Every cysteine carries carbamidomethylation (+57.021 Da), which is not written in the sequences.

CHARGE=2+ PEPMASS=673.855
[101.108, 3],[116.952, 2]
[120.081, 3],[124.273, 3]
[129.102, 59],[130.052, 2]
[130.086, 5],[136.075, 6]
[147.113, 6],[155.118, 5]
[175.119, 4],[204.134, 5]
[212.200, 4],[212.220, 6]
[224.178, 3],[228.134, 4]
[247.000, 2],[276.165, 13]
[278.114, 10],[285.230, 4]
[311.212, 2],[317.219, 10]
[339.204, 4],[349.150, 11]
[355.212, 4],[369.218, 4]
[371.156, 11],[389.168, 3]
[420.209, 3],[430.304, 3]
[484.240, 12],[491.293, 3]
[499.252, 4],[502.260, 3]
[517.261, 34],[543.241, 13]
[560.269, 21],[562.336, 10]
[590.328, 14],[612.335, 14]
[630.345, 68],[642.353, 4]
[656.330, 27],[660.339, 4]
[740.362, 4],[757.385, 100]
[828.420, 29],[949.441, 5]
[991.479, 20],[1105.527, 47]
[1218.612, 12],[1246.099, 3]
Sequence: KINYAPGPTETR [0.99]
Modifications: none | Cleavages seen: 8 of 11 | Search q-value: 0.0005 | Measured neutral mass: 1345.695 Da | Residues whose order the peaks leave open: G7-E10
Peak assignments: 101.11 a1; 136.08 Imm-Y; 175.12 y1; 224.18 b2-H2O; 228.13 internal IN; 276.17 y2; 278.11 internal NY; 339.20 b3-NH3; 349.15 internal NYA; 502.26 b4-NH3; 562.34 a5; 590.33 b5; 660.34 y6; 740.36 y7-NH3; 757.39 y7; 828.42 y8; 991.48 y9; 1105.53 y10; 1218.61 y11

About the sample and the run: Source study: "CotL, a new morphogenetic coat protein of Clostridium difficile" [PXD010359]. The sample analysed here came from Clostridioides difficile 630. Digested with trypsin. Run on Q Exactive HF, fragmented with HCD.